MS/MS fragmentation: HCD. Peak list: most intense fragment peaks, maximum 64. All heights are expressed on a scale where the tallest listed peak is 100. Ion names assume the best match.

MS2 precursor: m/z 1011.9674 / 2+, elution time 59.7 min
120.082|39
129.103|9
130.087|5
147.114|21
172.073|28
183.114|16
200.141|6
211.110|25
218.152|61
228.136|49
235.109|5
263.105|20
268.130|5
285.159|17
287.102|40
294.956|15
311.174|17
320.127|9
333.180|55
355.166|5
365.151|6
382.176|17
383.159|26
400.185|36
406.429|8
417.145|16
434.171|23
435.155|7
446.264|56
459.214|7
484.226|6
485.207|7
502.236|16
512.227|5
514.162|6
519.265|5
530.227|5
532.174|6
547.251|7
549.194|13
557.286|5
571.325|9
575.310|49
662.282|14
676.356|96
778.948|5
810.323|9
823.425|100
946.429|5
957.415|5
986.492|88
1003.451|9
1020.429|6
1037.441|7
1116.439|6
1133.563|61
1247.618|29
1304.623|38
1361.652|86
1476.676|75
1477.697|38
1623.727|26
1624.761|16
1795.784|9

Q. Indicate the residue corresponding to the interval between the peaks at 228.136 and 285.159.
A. The residue mass of glycine (G) is 57.021, which matches the gap of 57.023.

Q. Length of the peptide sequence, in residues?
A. 18 amino acid residues.

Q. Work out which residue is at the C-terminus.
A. K, that is, lysine.

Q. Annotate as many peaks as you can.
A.
y1: 147.11
y2: 218.15
y3: 333.18
y4: 446.26
y5: 575.31
y6: 676.36
y7: 823.43
y8: 986.49
y9: 1133.56
y10: 1247.62
y11: 1304.62
y12: 1361.65
y13: 1476.68
y16: 1795.78
b2: 228.14
b3: 285.16
b4: 400.19
b5: 547.25
b6: 662.28
b10: 1037.44
y1-H2O: 129.10
y1-NH3: 130.09
b2-NH3: 211.11
b3-NH3: 268.13
b4-H2O: 382.18
b4-NH3: 383.16
b5-NH3: 530.23
a2: 200.14
parent-NH3 2+: 1003.45
internal NG: 172.07
internal DF-CO: 235.11
internal DF: 263.11
internal NGD: 287.10
internal GDF: 320.13
internal NGDF: 434.17
internal GDFD: 435.16
internal TELD: 459.21
imm(F): 120.08

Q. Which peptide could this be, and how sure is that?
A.
1. LNGDFDGGNFYFTELDAK 99%

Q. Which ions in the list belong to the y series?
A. y1, y2, y3, y4, y5, y6, y7, y8, y9, y10, y11, y12, y13 and y16.

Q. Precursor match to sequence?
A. Calc. m/z 1011.9576, error +9.7 ppm.

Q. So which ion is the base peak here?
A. The peak at m/z 823.425 is assigned to y7, which represents the last 7 residues (FTELDAK), charge 1+.

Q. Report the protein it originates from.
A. Prolyl 3-hydroxylase 1 (P3H1, Q32P28), residues 618 to 635.